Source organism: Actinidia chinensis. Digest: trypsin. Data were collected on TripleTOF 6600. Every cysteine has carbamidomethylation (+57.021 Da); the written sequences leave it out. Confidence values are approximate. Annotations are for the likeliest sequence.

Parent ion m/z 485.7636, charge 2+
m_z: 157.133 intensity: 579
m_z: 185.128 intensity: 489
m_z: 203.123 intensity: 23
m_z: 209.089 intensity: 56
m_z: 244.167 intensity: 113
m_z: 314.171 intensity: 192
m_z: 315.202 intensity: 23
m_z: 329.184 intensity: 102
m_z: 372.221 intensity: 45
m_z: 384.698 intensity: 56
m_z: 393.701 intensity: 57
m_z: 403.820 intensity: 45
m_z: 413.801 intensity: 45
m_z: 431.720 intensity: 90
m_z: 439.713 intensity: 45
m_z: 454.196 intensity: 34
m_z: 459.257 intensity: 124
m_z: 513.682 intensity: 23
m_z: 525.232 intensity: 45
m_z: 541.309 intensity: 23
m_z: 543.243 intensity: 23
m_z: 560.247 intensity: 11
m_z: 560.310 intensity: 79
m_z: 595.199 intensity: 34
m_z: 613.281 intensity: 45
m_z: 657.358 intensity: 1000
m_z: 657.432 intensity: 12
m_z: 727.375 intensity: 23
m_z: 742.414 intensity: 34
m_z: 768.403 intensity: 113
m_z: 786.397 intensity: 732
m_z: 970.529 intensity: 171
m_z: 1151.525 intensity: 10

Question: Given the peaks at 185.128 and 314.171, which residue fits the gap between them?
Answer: A residue mass of 129.043, that of glutamate (E), matches the observed gap of 129.043.

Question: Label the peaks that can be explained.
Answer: 244.167 = y2 +PK | 315.202 = y3 +A | 372.221 = y4 +G | 459.257 = y5 +S | 560.310 = y6 +T | 657.358 = y7 +P | 329.184 = y7^2 | 786.397 = y8 +E | 393.701 = y8^2 | 185.128 = b2 +AI | 314.171 = b3 +E | 727.375 = b8 | 768.403 = y8-H2O | 384.698 = y8-H2O^2 | 157.133 = a2

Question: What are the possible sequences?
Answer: AIEPTSGAPK, 99%

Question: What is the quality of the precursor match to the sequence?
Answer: -0.5 ppm, based on a calculated m/z of 485.7638.

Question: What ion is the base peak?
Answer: It is y7 at m/z 657.358: the last 7 residues (PTSGAPK), charge 1+.